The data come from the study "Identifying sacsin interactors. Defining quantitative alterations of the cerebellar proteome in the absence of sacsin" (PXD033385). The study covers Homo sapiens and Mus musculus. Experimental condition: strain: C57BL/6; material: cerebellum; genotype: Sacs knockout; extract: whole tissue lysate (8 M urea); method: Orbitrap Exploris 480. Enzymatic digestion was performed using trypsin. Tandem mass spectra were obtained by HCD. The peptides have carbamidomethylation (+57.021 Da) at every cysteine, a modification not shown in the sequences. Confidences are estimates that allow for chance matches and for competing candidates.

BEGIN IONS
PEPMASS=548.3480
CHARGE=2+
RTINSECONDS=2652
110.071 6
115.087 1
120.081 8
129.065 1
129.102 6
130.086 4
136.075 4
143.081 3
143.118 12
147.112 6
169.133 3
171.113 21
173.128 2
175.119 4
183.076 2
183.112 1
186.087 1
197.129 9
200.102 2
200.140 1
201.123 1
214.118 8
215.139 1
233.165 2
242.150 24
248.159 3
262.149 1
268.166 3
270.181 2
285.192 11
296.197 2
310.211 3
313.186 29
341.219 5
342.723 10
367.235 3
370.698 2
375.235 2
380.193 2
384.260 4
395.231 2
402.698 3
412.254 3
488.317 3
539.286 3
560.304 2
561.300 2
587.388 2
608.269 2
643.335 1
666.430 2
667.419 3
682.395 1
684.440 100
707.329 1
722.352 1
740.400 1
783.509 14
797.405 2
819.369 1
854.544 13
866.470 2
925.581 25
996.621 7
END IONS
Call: VAAAVPVIISR (prob. 0.99)
Modified residues: none; Molecular formula: C50H90N14O13; Mass error: +0.2 ppm; Explained intensity: 80%
Explained peaks: y6 684.440, b4 313.186, y9 925.581, b3 242.150, b2 171.113, y7 783.509, y8 854.544, a2 143.118, y5-H2O 2+ 285.192, y6 2+ 342.723, int. VP 197.129, int. AAA 214.118, y10 996.621, y1 175.119, a5 384.260, int. VP-CO 169.133, int. AVPV 367.235, int. PVI 310.211, int. AA 143.081, y4 488.317, y6-NH3 667.419, int. AVP 268.166, b5 412.254, y5 587.388, int. VPV 296.197, int. IS-CO 173.128, y6-H2O 666.430, y3 375.235, int. AA-CO 115.087, int. IS 201.123, y2 262.149, int. IS-H2O 183.112